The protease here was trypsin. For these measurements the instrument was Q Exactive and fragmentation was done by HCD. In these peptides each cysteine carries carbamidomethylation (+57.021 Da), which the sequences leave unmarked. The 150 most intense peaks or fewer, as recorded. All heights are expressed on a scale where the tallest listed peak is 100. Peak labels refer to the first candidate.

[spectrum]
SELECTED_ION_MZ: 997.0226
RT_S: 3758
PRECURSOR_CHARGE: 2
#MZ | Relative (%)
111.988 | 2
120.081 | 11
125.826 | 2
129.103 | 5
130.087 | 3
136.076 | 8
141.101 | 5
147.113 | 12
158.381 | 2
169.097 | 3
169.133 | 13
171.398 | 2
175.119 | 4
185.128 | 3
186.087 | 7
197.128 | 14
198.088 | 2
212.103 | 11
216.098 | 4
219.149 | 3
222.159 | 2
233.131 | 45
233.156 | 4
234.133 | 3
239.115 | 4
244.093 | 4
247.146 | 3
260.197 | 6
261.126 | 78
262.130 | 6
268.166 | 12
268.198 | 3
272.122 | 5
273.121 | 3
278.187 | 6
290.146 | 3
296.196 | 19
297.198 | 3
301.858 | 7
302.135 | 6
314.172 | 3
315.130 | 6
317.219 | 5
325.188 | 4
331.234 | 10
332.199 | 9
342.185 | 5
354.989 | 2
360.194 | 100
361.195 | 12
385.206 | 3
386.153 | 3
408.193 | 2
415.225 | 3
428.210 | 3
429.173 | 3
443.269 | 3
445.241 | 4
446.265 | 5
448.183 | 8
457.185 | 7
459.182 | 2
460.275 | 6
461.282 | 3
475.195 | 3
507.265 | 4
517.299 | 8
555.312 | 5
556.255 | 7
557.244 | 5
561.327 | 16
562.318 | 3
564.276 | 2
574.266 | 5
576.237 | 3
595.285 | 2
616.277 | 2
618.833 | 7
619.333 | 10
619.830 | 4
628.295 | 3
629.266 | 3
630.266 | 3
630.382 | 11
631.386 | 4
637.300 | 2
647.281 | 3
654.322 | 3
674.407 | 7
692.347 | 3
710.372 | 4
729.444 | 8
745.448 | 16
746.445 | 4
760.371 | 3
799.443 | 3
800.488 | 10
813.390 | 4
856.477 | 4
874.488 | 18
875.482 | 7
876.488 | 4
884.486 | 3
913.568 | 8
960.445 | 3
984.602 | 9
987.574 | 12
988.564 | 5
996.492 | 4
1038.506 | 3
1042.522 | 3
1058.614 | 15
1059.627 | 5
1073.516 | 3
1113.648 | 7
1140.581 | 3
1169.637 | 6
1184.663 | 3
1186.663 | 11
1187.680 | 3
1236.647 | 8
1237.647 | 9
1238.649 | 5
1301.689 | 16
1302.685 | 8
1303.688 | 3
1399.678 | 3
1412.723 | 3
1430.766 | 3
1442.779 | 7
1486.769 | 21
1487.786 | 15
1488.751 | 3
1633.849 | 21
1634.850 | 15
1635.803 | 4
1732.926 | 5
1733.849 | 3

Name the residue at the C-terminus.
Lysine, written K.

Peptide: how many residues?
Residue count: 18.

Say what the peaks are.
120.081,imm. F
129.103,y1-H2O
130.087,y1-NH3
147.113,y1
185.128,AI internal
186.087,GQ internal
197.128,b2-CH4SO
216.098,QD-CO internal
219.149,VF-CO internal
233.131,a2
234.133,a2 13C
244.093,QD internal
247.146,VF internal
260.197,y2
261.126,b2
262.130,b2 13C
296.196,b3-CH4SO
297.198,b3-CH4SO 13C
302.135,TEA internal
314.172,AIE internal
315.130,DQA internal
331.234,y3
332.199,a3
342.185,b3-H2O
360.194,b3
361.195,b3 13C
385.206,AIEA internal
429.173,GQDQ internal
443.269,b4-CH4SO
448.183,FGQD internal
460.275,y4
461.282,y4 13C
507.265,b4
561.327,y5
564.276,b5
674.407,y6
692.347,b6
745.448,y7
746.445,y7 13C
856.477,y8-H2O
874.488,y8
987.574,y9
1058.614,y10
1059.627,y10 13C
1169.637,y11-NH3
1186.663,y11
1301.689,y12
1302.685,y12 13C
1303.688,y12 13C2
1412.723,y13-NH3
1486.769,y14
1633.849,y15
1634.850,y15 13C
1732.926,y16
1733.849,b16

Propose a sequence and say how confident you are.
M[+15.9949]LVFGQDQAIEALTEAIK (99%)

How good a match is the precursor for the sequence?
By calculation the m/z is 997.0192, which means an error of +3.4 ppm.